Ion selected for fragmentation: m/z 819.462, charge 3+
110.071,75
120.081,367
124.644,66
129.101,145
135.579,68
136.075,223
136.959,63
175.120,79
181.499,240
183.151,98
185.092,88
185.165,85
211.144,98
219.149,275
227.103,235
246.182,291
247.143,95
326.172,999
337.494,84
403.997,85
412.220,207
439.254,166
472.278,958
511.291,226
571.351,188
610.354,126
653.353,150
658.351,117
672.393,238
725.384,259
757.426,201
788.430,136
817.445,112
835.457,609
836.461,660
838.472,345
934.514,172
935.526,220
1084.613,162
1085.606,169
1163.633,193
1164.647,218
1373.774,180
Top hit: FVPSVQVVDLPLDLVYTVPEVK
P(correct): 90%
PTMs: none
Chemical formula: C117H186N24O33
Explained intensity: 73%
Protein: Alveolin domain containing intermediate filament IMC7 (IMC7, S8GJM7)
Residues whose order the peaks leave open: F1-V2, P3-Q6, V8-L10, P11-L14, P19-E20, V21-K22
Fragment annotation: y2 246.182, y4 472.278, y5 571.351, y6 672.393, y7 835.457, y8 934.514, b2 247.143, b6 658.351, b7 757.426, b10 1084.613, y1-H2O 129.101, y7-H2O 817.445, b8-H2O 838.472, b11-H2O 1163.633, b11-NH3 1164.647, a2 219.149, int. LP-CO 183.151, int. PS 185.092, int. LP 211.144, int. PE 227.103, int. DLP 326.172, int. PSVQ 412.220, int. DLPL 439.254, int. PSVQV 511.291, int. PSVQVV 610.354, imm(F) 120.081, imm(Y) 136.075

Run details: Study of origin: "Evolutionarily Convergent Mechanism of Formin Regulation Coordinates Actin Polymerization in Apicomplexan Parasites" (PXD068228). Origin (species): Toxoplasma gondii ME49. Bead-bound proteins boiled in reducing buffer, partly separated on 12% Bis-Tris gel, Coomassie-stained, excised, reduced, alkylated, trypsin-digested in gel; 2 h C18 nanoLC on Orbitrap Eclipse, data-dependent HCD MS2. Sample details: strain: ME49; extract: in-gel tryptic digest. The proteins underwent trypsin digestion. The instrument in this experiment was Orbitrap Eclipse.